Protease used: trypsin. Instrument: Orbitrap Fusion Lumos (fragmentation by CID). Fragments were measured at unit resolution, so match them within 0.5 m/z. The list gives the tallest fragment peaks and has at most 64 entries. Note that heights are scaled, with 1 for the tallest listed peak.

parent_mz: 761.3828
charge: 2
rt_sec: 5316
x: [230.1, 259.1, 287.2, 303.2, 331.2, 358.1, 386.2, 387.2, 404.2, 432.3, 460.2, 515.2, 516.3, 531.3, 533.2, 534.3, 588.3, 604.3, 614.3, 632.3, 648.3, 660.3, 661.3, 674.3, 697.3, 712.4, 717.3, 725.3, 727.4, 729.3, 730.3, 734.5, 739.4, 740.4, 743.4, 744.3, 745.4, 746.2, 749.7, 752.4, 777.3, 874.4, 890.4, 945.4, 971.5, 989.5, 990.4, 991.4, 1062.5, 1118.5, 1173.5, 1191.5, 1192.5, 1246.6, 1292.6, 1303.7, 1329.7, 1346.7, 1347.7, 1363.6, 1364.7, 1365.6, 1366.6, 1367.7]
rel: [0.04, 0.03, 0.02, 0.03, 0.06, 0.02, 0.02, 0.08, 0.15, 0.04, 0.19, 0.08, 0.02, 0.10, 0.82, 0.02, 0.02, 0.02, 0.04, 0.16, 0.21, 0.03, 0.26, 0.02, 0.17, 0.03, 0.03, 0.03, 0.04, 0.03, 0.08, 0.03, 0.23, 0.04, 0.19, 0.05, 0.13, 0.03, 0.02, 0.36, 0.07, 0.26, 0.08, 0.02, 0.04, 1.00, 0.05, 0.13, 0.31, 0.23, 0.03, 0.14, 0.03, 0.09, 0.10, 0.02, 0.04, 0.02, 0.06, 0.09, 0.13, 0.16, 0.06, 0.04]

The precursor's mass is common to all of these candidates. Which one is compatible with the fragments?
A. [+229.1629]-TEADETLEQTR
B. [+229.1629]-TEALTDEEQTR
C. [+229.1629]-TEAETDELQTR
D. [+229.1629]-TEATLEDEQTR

D, namely [+229.1629]-TEATLEDEQTR. b and y ions that find a matching peak: 12 for A, 14 for B, 11 for C and 18 for D.

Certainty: 99%
Peak annotations: 259.1 -> y(2)-NH3 | 303.2 -> a(1) | 331.2 -> b(1) | 386.2 -> y(3)-H2O | 387.2 -> y(3)-NH3 | 404.2 -> y(3) | 432.3 -> a(2) | 460.2 -> b(2) | 515.2 -> y(4)-H2O | 516.3 -> y(4)-H2O+i | 531.3 -> b(3) | 533.2 -> y(4) | 534.3 -> y(4)+i | 604.3 -> a(4) | 614.3 -> b(4)-H2O | 632.3 -> b(4) | 648.3 -> y(5) | 727.4 -> b(5)-H2O | 745.4 -> b(5) | 752.4 -> p-H2O^2 | 777.3 -> y(6) | 874.4 -> b(6) | 890.4 -> y(7) | 971.5 -> b(7)-H2O | 989.5 -> b(7) | 990.4 -> b(7)+i | 991.4 -> y(8) | 1062.5 -> y(9) | 1118.5 -> b(8) | 1173.5 -> y(10)-H2O | 1191.5 -> y(10) | 1192.5 -> y(10)+i | 1246.6 -> b(9) | 1329.7 -> b(10)-H2O | 1347.7 -> b(10)